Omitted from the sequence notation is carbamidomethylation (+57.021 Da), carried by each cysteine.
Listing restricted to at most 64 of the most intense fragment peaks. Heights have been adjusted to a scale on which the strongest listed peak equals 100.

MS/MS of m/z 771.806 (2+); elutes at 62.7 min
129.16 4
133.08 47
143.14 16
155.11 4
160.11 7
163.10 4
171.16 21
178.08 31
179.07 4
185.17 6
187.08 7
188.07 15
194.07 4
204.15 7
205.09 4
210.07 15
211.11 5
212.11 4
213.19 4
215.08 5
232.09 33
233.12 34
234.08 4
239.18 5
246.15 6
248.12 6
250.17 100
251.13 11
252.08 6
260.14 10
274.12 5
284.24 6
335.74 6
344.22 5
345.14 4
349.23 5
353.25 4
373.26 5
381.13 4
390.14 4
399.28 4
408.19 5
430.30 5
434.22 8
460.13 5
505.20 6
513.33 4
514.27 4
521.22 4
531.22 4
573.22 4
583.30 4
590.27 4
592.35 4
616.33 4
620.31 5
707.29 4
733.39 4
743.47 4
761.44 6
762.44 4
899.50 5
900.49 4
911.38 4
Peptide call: AVLDDCSCCLVCA (99%)
Modifications: only the fixed ones
Theoretical neutral mass: 1541.5983 Da
Intensity explained: 41%
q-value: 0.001
Precursor neutral mass: 1541.597 Da
Specificity: one end was not made by the enzyme
Labelled peaks: 143.14: a2 | 171.16: b2 | 232.09: y2-18 | 233.12: y2-17 | 250.17: y2 | 284.24: b3 | 349.23: y3 | 399.28: b4 | 514.27: b5 | 743.47: b7-18 | 761.44: b7 | 762.44: b7 M+1

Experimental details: Cleavage enzyme: trypsin. How were the ions fragmented? By HCD. Expect fragment mass errors of up to 0.5 m/z.